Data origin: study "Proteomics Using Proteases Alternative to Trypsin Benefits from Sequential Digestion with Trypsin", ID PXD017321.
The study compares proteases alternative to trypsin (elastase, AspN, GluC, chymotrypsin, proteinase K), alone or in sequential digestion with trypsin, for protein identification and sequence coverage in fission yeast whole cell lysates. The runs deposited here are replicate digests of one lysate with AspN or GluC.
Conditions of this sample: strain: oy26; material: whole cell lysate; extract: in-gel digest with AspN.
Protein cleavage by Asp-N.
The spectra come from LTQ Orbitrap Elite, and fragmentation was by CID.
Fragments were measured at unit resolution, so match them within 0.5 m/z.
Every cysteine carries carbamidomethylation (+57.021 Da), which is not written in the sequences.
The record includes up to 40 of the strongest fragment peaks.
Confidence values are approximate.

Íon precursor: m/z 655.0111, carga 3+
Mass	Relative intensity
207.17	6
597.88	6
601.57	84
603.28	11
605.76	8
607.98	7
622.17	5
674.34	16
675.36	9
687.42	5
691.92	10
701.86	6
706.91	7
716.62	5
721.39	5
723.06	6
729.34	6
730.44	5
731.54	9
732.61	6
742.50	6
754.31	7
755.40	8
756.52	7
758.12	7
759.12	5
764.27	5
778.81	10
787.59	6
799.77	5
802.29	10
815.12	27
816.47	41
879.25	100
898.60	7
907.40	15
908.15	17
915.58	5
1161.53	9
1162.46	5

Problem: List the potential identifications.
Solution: {"DKFLVQSTELKPELQGM": "high"}

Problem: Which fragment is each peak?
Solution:
879.25: b15++
815.12: b14++
674.34: y6
907.40: b16++
603.28: b5
802.29: y7
731.54: b6
1161.53: b10
675.36: y6 M+1
607.98: y11-H2O++
207.17: y2
721.39: y13-H2O++
1162.46: b10 M+1

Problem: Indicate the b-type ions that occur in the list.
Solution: b5, b6, b10, b14, b15 and b16.